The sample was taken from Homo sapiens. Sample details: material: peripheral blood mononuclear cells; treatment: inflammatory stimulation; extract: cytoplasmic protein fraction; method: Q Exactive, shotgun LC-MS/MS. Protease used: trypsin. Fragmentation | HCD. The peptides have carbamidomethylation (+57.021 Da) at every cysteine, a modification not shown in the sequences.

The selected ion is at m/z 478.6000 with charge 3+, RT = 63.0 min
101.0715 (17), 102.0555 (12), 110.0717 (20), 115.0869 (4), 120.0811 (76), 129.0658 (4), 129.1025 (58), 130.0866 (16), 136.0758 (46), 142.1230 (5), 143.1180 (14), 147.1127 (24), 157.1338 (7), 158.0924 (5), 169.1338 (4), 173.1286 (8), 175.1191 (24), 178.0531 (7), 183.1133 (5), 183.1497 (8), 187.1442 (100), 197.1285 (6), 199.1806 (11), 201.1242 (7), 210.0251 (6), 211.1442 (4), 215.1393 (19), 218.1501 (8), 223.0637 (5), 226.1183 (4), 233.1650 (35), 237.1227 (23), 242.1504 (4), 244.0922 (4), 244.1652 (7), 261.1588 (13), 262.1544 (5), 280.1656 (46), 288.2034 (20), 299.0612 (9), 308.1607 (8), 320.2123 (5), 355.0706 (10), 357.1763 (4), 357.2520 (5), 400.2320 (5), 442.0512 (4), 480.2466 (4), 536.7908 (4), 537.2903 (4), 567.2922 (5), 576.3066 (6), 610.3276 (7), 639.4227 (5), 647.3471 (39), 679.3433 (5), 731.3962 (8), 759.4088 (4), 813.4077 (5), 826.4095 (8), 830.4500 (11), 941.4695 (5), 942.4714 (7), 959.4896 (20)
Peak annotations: 147.1127 (y1), 261.1588 (y2), 759.4088 (y6), 830.4500 (y7), 959.4896 (y8), 480.2466 (y8^2), 536.7908 (y9^2), 610.3276 (y10^2), 215.1393 (b2), 129.1025 (y1-H2O), 130.0866 (y1-NH3), 813.4077 (y7-NH3), 941.4695 (y8-H2O), 942.4714 (y8-NH3), 197.1285 (b2-H2O), 187.1442 (a2), 102.0555 (immonium E), 120.0811 (immonium F), 537.2903 (y9^2 M+1)
Proposed peptide: TLFLEAVRENNK (fairly high)
Molecular formula: C63H104N18O20; Error: +7.5 ppm; Protein match: Protein diaphanous homolog 2 (DIAPH2, O60879); Residues: 1000-1011; Taxon: Homo sapiens; Stretches of unproven order: T1-L2, V7-N10